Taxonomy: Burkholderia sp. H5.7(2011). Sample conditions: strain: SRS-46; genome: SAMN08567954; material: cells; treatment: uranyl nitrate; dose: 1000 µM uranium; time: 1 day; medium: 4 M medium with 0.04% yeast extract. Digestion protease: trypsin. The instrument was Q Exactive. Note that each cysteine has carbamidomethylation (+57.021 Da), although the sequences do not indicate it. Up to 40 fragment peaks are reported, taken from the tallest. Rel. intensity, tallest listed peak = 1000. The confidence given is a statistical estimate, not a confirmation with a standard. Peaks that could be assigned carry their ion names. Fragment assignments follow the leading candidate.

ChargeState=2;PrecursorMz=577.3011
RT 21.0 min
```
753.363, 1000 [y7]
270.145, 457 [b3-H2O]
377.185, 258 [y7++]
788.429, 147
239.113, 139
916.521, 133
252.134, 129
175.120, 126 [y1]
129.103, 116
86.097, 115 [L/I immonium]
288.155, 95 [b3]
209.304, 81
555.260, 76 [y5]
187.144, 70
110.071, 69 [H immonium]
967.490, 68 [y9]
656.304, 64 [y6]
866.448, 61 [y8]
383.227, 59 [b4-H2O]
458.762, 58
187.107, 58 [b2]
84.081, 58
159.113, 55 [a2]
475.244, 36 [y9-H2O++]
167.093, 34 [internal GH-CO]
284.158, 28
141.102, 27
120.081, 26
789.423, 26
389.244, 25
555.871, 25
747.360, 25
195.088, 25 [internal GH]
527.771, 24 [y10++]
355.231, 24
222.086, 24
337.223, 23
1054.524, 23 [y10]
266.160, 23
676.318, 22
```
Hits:
#1 VSTLPTGHGER: 99%
PTMs: none
Formula: C48H80N16O17
Calculated mass: 1152.5887 Da
Error: -0.9 ppm
Backbone bonds with an ion: 7 of 10
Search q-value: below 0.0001
Observed mass: 1152.588 Da